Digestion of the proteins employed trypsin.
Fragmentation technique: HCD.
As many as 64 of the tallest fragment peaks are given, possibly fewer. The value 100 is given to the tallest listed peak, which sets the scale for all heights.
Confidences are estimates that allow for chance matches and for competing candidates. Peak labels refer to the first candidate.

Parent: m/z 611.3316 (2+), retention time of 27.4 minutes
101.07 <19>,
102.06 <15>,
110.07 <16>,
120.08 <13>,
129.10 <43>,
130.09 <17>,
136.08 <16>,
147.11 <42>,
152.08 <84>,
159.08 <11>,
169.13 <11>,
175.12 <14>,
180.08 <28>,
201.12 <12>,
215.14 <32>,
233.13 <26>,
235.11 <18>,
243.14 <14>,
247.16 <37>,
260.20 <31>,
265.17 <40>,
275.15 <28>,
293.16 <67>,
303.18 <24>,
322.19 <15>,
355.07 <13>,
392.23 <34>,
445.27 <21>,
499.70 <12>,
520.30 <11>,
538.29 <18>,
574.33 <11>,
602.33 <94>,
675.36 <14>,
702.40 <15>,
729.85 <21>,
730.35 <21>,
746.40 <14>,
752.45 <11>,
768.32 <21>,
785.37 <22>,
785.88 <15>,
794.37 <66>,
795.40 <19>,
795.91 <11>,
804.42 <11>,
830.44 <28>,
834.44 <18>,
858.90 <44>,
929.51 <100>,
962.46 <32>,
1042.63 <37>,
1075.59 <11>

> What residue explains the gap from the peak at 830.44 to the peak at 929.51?
Gap 99.07: valine (V), residue mass 99.07.

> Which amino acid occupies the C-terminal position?
Lysine [K].

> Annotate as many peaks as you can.
y1 +K (147.11), y2 +L (260.20), y4 +GQ (445.27), y7 +QQE (830.44), y8 +V (929.51), b1 +(ac)-H (180.08), b2 +L (293.16), b3 +V (392.23), b8 (962.46), b9(2+) +L (538.29), y1-18 (129.10), y1-17 (130.09), b2-18 (275.15), a1 (152.08), a2 (265.17), prec-18(2+) (602.33), Q immonium (101.07), E immonium (102.06), H immonium (110.07)

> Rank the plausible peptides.
(ac)-HLVQQEGQLK (confidence 99%)

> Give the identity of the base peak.
m/z 929.51 represents y8, namely the last 8 residues (VQQEGQLK), charge 1+.

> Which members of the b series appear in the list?
b1, b2, b3, b8 and b9.

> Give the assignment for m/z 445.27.
Assignment for m/z 445.27: y4, i.e. the last 4 residues (GQLK), charge 1+.

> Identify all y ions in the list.
y1, y2, y4, y7 and y8.